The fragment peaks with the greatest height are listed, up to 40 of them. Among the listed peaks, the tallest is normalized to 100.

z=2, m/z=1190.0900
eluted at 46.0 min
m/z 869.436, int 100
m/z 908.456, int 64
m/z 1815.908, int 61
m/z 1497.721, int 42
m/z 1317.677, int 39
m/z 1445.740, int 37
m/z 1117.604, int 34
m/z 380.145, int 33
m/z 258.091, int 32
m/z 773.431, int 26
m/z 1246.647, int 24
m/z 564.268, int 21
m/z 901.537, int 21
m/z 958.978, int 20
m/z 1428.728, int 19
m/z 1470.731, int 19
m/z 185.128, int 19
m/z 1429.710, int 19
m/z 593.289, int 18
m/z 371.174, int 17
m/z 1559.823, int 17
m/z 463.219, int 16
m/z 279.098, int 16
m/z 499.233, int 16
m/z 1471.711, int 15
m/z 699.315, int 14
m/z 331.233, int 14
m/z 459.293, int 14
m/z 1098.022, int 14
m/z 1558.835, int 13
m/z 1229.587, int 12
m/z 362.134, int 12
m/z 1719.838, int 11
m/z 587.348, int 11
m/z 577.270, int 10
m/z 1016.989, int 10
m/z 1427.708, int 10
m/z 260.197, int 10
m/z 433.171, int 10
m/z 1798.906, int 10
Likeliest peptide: AIYDTPC(+57.02)IQAESEKWQQALK [0.99]
Chemical formula: C105H163N27O34S
Error: +3.3 ppm
Matched intensity: 69%
Cleavages seen: 14 of 19
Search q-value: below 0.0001
Neutral mass: 2378.165 Da
Identified fragments:
908.456,y15 2+
1815.908,y15
1317.677,y11
1445.740,y12
1117.604,y9
380.145,int(YDT)
258.091,int(PC(+57.02))
773.431,y6
1246.647,y10
564.268,b5
901.537,y7
958.978,y16 2+
1428.728,y12-NH3
185.128,b2
371.174,int(PC(+57.02)I)
463.219,b4
279.098,int(YD)
499.233,int(PC(+57.02)IQ)
699.315,int(PC(+57.02)IQAE)
331.233,y3
459.293,y4
1098.022,y18 2+
1558.835,y13
362.134,int(YDT-H2O)
587.348,y5
1427.708,y12-H2O
260.197,y2
1798.906,y15-NH3

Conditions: Organism(s): Homo sapiens. Experimental condition: strain: HEK293T; material: cells; treatment: paclitaxel (mitotic arrest); time: mitosis; medium: DMEM with 10% fetal bovine serum; extract: anti-FLAG immunoprecipitation, in-gel digest. Proteins were subjected to digestion with trypsin. Instrument and fragmentation method: Q Exactive HF, HCD.